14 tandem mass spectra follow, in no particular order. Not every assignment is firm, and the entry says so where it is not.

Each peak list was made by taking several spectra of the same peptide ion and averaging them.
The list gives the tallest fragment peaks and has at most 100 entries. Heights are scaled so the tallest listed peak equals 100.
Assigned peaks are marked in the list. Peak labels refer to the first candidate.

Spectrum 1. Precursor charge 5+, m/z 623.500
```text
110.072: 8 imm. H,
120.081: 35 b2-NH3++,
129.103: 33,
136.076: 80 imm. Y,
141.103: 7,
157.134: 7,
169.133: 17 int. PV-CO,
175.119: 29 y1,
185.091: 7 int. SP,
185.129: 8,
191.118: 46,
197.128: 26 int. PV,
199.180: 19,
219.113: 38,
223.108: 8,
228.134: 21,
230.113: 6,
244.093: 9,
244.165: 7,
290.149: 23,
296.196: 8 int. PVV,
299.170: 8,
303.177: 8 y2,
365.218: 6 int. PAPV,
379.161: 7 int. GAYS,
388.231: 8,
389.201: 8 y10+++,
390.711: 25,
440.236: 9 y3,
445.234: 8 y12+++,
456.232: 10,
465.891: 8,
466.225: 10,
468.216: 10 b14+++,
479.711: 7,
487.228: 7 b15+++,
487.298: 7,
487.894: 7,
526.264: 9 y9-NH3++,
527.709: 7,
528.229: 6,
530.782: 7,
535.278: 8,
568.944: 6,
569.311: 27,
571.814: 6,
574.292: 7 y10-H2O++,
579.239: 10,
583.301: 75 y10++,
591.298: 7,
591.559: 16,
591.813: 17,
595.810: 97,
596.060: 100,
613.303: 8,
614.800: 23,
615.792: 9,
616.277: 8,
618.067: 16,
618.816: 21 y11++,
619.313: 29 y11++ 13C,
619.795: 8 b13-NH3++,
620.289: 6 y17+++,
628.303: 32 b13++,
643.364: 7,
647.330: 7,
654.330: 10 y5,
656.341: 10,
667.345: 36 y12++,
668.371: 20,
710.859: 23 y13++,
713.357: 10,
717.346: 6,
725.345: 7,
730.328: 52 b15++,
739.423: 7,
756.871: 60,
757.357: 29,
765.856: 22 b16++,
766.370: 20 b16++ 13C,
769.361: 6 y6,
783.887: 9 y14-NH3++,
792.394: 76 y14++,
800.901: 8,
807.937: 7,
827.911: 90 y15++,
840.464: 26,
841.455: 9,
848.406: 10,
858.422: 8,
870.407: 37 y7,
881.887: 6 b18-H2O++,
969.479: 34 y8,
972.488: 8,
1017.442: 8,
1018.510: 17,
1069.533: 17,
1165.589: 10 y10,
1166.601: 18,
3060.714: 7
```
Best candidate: RVGDKDTGPNTGGM[Oxidation]GAYSPAPVVTDDVHQR (confidence 99%)
Intensity explained: 47%
Species: Escherichia coli

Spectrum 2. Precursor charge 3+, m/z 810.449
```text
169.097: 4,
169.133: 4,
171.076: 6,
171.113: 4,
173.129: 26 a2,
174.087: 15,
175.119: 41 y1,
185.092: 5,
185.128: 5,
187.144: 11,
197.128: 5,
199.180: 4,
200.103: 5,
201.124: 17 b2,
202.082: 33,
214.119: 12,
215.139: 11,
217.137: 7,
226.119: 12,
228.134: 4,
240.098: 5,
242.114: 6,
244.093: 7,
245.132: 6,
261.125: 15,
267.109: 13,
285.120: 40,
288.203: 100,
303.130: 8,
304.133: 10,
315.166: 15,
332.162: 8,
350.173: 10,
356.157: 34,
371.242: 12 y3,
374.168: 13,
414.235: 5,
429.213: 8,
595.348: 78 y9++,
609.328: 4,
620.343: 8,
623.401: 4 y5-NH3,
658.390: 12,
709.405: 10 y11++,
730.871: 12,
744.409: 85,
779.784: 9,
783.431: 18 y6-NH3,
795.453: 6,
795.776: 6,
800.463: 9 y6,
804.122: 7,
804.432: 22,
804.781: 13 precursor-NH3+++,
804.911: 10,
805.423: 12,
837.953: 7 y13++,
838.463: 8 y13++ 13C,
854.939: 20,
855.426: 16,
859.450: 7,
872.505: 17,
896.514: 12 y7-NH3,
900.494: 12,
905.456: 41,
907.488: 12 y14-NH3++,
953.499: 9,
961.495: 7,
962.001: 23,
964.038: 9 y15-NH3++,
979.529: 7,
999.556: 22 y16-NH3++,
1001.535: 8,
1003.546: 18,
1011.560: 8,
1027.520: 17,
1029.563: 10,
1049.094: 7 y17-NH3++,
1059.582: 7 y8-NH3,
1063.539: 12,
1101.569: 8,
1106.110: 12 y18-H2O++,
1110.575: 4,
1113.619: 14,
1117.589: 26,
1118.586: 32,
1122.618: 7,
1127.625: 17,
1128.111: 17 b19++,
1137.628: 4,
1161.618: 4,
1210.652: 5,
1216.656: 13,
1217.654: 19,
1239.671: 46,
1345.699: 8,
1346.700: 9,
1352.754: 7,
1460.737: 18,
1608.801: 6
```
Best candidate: SLN[Deamidated]VALRQELDLYIC[Carbamidomethyl]LRPVR (confidence 75%); alternatively SLNVALRQ[Deamidated]ELDLYIC[Carbamidomethyl]LRPVR (confidence 10%); alternatively other (confidence 15%)
The site of the modification is ambiguous.
Species: Escherichia coli

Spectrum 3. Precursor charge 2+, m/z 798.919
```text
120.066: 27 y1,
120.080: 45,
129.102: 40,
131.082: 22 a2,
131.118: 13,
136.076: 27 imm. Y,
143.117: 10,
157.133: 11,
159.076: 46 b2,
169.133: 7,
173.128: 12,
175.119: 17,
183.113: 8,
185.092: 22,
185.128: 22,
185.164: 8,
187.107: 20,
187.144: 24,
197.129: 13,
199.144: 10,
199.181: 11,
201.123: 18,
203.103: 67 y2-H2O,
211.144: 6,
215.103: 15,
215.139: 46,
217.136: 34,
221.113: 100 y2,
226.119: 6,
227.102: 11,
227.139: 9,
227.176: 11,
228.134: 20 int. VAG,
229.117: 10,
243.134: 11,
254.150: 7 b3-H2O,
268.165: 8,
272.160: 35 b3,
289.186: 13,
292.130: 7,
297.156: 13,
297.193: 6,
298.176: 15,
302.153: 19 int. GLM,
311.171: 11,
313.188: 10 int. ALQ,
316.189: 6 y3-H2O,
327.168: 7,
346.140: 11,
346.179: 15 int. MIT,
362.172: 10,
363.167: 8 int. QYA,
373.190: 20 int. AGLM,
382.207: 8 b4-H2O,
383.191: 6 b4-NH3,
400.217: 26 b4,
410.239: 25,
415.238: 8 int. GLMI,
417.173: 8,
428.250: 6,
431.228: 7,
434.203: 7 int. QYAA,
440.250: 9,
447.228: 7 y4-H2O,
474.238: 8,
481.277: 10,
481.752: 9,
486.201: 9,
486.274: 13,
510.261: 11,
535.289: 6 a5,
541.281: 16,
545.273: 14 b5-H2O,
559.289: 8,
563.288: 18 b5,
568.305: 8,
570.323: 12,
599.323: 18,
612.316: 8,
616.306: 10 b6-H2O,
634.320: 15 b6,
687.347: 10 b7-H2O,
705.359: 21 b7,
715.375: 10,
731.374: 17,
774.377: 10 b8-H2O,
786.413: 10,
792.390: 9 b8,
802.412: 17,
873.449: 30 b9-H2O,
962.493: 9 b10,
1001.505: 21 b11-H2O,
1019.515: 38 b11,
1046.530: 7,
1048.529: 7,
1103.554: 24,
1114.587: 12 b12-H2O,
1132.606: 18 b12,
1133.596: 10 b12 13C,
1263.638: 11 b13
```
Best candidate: SALQYAASVAGLMITT (confidence 99%)
Intensity explained: 47%
Species: Escherichia coli

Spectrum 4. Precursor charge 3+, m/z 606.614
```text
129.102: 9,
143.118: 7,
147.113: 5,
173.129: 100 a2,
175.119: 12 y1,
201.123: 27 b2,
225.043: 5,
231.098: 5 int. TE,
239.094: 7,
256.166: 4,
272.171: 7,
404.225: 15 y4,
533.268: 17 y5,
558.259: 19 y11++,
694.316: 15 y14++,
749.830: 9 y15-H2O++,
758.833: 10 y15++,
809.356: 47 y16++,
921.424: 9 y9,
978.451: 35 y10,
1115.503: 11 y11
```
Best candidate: SLTENGTHGSDSVESAAR (confidence 99%)
Intensity explained: 88%
Species: Escherichia coli

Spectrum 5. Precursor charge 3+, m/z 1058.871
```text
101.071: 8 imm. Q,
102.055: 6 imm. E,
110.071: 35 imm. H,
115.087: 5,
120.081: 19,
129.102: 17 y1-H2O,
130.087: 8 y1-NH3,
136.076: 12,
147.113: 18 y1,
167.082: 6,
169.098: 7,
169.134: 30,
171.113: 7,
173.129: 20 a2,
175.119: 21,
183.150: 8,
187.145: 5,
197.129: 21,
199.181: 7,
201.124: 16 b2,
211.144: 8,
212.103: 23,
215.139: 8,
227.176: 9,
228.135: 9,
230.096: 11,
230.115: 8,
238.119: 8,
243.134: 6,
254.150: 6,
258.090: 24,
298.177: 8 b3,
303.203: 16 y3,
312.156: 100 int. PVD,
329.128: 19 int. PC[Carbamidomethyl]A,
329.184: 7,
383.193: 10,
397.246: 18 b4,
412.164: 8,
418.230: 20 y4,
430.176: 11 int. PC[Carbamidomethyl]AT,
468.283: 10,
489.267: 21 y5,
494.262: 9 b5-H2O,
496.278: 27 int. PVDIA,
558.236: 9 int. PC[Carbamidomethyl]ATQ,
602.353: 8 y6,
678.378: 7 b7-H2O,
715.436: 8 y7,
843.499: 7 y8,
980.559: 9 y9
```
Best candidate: SLPVDIALPC[Carbamidomethyl]ATQN[Deamidated]ELDVDAAHQLIAN[Deamidated]GVK (confidence 90%)
Intensity explained: 58%
Species: Escherichia coli

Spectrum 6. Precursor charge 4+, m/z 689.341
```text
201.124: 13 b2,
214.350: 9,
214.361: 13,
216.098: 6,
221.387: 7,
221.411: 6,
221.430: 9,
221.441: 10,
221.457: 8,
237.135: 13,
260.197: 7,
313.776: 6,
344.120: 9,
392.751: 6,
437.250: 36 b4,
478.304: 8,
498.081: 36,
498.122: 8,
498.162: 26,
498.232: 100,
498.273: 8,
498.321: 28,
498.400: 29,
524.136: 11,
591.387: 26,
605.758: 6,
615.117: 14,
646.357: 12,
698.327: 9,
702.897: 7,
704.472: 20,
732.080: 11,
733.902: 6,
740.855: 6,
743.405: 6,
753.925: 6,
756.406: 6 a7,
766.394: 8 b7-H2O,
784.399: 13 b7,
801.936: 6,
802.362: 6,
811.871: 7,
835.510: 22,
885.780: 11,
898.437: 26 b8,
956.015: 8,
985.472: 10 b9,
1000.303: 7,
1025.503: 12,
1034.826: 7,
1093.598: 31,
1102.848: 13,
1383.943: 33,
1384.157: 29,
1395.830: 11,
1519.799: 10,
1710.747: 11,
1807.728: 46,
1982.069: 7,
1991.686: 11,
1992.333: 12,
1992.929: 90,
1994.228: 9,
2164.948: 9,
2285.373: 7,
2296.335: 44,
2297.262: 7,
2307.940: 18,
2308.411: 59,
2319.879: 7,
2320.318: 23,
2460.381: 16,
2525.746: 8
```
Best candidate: SIVHPSYNSN[Deamidated]T[Phospho]LN[Deamidated]NDIMLIKLKSA (confidence 30%); alternatively SIVHPSYNSN[Deamidated]TLN[Deamidated]NDIMLIKLKS[Phospho]A (confidence 10%); alternatively SIVHPSYNSNTLN[Deamidated]N[Deamidated]DIMLIKLKS[Phospho]A (confidence 10%); alternatively SIVHPSYNSN[Deamidated]TLNN[Deamidated]DIMLIKLKS[Phospho]A (confidence 5%); alternatively other (confidence 45%)
The site of the modification is ambiguous.

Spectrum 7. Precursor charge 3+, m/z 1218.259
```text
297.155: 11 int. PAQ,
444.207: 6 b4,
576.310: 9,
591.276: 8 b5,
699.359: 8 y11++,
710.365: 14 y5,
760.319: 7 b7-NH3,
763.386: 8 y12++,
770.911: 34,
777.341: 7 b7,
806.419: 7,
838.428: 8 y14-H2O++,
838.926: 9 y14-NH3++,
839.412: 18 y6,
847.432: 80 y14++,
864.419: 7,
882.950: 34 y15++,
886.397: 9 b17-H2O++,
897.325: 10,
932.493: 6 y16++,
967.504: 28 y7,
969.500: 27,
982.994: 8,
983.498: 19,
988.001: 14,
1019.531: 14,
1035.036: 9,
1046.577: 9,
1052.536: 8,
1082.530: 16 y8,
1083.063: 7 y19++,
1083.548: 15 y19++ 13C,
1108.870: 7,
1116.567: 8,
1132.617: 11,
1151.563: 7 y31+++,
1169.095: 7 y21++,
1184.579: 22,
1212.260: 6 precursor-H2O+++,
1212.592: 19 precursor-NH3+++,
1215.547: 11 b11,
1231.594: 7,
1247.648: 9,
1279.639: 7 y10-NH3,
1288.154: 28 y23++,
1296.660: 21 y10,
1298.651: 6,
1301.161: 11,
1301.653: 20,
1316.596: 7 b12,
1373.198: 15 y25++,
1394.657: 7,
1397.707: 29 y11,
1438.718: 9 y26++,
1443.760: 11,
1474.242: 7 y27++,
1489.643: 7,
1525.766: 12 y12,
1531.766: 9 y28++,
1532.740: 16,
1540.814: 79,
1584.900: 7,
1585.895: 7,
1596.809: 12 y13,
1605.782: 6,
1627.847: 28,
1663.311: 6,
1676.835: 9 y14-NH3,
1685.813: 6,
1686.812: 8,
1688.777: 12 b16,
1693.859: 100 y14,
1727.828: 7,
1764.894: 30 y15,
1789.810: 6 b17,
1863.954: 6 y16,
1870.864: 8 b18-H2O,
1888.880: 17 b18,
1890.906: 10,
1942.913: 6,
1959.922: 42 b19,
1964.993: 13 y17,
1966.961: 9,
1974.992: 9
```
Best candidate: SIENFDAMGIHTGDSITVAPAQTLTDKEYQIMR (confidence 99%)
Intensity explained: 60%
Species: Escherichia coli

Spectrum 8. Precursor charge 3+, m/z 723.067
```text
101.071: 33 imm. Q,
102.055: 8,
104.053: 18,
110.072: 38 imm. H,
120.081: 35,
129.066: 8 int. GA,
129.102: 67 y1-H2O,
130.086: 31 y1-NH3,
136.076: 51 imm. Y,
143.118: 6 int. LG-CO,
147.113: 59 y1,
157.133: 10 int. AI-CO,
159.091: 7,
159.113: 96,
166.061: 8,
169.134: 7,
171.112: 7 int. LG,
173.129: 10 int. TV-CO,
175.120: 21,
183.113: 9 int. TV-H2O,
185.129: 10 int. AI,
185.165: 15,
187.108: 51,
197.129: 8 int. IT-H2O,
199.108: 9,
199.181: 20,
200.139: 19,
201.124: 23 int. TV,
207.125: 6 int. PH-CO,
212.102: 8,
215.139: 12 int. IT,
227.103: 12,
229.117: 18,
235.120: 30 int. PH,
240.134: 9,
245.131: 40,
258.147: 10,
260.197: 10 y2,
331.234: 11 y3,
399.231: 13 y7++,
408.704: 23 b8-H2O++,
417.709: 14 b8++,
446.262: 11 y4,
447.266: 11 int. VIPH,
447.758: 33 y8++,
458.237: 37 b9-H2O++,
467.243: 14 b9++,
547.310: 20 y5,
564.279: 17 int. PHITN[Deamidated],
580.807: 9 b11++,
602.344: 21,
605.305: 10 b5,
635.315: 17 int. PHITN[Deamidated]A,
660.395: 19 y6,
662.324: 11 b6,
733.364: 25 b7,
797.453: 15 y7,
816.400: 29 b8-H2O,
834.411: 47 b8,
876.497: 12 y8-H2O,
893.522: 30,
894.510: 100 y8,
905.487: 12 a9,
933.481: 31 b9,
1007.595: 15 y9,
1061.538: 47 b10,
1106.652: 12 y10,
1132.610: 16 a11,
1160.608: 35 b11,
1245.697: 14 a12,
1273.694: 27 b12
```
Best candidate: RGDYLGATVQVIPHITN[Deamidated]AIK (confidence 99%)
Intensity explained: 71%
Species: Escherichia coli

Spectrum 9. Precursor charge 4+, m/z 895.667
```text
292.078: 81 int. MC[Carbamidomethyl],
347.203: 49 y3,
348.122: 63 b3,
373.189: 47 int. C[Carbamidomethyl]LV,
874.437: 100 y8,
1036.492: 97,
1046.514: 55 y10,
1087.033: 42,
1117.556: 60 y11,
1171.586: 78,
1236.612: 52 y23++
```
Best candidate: SEMC[Carbamidomethyl]LVMEQM[Oxidation]GLVVEAHHHEVATAGQNEVATR (confidence 30%); alternatively SEMC[Carbamidomethyl]LVM[Oxidation]EQMGLVVEAHHHEVATAGQNEVATR (confidence 20%); alternatively other (confidence 50%)
The site of the modification is ambiguous.

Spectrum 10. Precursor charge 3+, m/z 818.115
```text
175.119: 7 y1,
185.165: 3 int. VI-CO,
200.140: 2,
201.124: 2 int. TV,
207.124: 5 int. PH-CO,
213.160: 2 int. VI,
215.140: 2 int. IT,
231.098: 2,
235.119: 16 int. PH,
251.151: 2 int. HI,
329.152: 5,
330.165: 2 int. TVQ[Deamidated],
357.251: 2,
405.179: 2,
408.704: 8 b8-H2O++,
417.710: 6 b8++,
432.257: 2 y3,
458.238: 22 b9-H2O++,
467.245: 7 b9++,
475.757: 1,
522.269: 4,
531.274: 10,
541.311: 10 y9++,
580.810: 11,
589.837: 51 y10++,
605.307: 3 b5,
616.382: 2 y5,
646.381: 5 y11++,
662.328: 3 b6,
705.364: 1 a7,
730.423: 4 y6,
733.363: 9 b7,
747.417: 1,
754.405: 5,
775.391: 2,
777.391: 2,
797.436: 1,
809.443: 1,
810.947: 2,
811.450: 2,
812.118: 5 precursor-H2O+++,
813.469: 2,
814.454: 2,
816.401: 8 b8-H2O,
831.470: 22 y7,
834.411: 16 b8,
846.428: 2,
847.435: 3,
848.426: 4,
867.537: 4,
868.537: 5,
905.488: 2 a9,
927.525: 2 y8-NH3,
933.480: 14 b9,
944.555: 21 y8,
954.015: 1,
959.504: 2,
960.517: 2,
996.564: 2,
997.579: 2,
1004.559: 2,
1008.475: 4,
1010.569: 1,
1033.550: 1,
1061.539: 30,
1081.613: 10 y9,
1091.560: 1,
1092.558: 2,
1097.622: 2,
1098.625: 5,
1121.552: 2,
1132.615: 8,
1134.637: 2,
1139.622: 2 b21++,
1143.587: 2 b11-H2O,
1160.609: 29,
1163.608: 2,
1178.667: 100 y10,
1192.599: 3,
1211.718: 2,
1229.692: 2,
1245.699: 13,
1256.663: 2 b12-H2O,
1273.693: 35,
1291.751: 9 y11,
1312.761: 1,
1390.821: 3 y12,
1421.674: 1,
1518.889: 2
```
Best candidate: RGDYLGATVQ[Deamidated]VIPHITNAIKER (confidence 99%)
Intensity explained: 62%
Species: Escherichia coli

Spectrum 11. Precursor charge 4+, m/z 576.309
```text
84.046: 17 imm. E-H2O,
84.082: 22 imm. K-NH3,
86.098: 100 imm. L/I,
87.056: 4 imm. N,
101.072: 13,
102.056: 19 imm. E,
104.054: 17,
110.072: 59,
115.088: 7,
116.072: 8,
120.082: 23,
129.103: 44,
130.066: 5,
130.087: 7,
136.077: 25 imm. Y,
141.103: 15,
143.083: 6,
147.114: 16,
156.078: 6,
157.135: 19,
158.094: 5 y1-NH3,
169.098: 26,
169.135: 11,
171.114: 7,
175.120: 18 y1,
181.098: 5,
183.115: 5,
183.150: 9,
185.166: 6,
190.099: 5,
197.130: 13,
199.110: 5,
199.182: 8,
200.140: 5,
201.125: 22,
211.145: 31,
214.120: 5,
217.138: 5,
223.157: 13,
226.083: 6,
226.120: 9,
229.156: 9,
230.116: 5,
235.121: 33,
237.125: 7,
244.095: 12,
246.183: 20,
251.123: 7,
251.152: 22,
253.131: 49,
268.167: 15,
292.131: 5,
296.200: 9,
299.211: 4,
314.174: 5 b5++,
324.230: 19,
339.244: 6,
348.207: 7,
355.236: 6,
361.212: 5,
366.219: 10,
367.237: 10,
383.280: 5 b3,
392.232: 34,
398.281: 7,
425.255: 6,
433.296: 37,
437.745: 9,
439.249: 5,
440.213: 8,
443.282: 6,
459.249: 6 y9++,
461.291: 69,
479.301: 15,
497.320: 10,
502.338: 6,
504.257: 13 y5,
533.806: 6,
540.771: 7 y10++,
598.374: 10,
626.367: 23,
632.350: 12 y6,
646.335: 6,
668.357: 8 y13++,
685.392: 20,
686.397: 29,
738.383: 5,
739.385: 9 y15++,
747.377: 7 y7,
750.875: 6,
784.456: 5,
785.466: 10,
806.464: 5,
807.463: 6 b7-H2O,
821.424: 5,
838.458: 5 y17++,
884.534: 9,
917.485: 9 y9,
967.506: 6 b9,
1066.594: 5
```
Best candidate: RIIN[Deamidated]EPTAAALAYGLDKGTGNR (confidence 90%)
Intensity explained: 23%
Species: Escherichia coli

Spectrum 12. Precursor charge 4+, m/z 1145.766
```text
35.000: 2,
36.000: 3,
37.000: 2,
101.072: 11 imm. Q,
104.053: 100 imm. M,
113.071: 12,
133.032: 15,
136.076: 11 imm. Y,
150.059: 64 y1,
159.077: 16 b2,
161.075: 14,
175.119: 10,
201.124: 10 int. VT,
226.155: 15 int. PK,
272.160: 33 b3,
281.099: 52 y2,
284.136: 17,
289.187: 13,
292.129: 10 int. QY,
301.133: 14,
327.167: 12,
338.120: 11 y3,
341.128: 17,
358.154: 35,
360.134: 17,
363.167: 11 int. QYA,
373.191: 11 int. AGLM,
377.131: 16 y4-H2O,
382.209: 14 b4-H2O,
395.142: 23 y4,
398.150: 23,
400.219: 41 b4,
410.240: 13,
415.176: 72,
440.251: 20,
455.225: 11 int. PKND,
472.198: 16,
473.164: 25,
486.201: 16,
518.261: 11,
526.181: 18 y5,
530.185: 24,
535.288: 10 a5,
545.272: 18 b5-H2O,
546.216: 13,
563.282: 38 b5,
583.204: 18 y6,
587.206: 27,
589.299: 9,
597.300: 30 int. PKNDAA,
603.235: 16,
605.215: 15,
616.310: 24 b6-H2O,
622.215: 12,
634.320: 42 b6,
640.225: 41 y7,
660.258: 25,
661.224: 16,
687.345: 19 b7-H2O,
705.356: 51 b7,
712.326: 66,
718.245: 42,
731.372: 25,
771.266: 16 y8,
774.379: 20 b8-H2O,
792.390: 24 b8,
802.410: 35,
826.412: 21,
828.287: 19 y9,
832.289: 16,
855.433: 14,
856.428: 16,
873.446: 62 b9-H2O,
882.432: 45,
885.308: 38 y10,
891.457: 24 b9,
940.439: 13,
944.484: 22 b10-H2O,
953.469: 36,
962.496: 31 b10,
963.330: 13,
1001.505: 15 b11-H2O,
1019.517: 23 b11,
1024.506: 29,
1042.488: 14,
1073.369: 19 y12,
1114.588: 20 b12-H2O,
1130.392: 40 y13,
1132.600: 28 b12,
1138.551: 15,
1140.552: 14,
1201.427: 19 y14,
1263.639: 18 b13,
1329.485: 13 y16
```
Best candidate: SALQYAASVAGLMITTEC[Carbamidomethyl]MVTDLPKNDAADLGAAGGMGGMGGMGGMM (confidence 99%)
Intensity explained: 56%
Species: Escherichia coli

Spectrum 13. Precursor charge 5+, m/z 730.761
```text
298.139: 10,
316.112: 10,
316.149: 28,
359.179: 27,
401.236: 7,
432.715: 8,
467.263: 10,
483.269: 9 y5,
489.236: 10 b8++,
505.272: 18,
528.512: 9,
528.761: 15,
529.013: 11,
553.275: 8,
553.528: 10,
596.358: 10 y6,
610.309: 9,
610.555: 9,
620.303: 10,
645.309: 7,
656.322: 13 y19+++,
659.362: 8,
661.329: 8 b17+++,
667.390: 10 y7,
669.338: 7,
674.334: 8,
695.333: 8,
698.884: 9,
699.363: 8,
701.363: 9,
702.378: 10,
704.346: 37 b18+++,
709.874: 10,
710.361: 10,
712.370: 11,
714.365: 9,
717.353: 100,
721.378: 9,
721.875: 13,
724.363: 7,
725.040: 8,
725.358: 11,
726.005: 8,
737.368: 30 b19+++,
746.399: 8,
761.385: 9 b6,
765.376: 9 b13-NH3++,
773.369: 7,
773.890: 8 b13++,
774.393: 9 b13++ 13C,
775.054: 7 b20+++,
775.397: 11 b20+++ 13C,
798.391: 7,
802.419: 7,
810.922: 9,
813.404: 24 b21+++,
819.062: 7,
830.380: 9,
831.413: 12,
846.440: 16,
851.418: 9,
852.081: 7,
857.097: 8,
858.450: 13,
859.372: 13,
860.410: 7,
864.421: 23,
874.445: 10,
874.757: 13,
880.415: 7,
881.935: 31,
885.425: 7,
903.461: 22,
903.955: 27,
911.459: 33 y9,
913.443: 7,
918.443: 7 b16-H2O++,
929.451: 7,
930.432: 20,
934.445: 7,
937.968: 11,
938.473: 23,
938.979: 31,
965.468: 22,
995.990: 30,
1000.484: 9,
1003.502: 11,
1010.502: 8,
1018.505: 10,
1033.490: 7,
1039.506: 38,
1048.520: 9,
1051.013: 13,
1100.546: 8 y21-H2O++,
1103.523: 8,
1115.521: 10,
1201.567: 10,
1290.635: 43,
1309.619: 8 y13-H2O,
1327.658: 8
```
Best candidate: RRPGMYTDTTRPNHLGQEVIDN[Deamidated]SVDEALAGHAK (confidence 60%); alternatively RRPGMYTDTTRPN[Deamidated]HLGQEVIDNSVDEALAGHAK (confidence 30%)
The site of the modification is ambiguous.
Species: Escherichia coli

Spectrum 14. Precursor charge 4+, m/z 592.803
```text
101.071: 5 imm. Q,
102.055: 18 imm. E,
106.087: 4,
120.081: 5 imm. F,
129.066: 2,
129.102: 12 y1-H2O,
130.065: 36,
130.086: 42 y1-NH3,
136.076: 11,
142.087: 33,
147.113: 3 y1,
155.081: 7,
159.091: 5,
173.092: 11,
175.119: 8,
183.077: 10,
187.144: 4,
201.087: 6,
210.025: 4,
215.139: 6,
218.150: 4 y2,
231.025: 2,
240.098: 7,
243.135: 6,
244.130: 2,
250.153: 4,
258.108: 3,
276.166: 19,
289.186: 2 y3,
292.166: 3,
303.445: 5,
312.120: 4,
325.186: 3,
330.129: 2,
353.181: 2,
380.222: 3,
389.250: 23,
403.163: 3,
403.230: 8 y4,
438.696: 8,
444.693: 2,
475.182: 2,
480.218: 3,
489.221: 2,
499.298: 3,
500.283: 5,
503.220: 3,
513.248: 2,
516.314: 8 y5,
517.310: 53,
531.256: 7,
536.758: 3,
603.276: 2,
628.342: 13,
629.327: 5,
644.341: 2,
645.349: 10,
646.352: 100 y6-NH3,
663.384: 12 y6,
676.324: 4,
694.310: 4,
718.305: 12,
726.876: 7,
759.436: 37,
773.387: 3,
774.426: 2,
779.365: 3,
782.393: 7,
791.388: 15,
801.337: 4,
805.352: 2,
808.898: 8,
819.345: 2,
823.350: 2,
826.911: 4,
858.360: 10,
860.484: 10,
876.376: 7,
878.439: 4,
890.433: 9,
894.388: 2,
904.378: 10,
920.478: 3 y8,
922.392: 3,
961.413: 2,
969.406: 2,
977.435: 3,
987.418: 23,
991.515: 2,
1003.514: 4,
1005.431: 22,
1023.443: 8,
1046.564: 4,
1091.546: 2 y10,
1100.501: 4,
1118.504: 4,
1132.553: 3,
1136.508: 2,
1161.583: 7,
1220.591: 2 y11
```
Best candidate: RLGEHN[Deamidated]IDVLEGNEQFINAAK (confidence 85%); alternatively other (confidence 15%)
Intensity explained: 27%

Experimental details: Origin (species): Escherichia coli. Fragmentation technique: HCD.